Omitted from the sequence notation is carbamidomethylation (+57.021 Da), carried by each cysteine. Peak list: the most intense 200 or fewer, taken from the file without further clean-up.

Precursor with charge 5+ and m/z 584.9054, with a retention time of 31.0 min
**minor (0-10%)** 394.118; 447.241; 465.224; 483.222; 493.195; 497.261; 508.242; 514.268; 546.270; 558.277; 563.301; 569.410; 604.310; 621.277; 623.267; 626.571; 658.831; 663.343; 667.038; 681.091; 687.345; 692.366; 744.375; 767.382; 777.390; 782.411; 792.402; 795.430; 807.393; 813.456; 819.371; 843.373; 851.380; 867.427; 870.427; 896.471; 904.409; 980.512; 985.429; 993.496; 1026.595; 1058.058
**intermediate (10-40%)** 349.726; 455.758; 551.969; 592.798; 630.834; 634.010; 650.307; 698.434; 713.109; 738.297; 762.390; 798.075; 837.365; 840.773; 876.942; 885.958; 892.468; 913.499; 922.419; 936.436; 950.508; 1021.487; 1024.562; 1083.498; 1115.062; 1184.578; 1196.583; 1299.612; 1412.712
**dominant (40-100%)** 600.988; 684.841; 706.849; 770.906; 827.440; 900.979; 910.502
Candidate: ALSEKYDDVVFLKLDCNPDNRPLAK
Est. probability: 99%
Mods: only the fixed ones | Chemical formula: C129H206N34O41S | Cleavages seen: 16 of 24 | Residues whose order the peaks leave open: A1-E4, N20-K25
Assigned peaks:
m/z 698.434: y6
m/z 349.726: y6(2+)
m/z 813.456: y7 +D
m/z 910.502: y8 +P
m/z 455.758: y8(2+)
m/z 1024.562: y9 +N
m/z 1184.578: y10 +C
m/z 592.798: y10(2+)
m/z 1299.612: y11 +D
m/z 650.307: y11(2+)
m/z 1412.712: y12 +L
m/z 706.849: y12(2+)
m/z 770.906: y13(2+) +K
m/z 514.268: y13(3+)
m/z 827.440: y14(2+) +L
m/z 551.969: y14(3+)
m/z 900.979: y15(2+) +F
m/z 600.988: y15(3+)
m/z 950.508: y16(2+) +V
m/z 634.010: y16(3+)
m/z 667.038: y17(3+) +V
m/z 1115.062: y19(2+) +DD
m/z 1196.583: y20(2+) +Y
m/z 798.075: y20(3+)
m/z 840.773: y21(3+) +K
m/z 692.366: b6
m/z 807.393: b7 +D
m/z 922.419: b8 +D
m/z 1021.487: b9 +V
m/z 447.241: y8-NH3(2+)
m/z 762.390: y13-NH3(2+)
m/z 892.468: y15-NH3(2+)
m/z 904.409: b8-H2O
m/z 993.496: a9
m/z 493.195: int. YDDV
m/z 508.242: int. SEKY

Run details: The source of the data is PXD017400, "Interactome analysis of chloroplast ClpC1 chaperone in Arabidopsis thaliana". Organism of origin: Arabidopsis thaliana. Experimental condition: material: rosette leaf, StrepTactin affinity eluate. Digestion was done with trypsin. Instrument of acquisition: Q Exactive.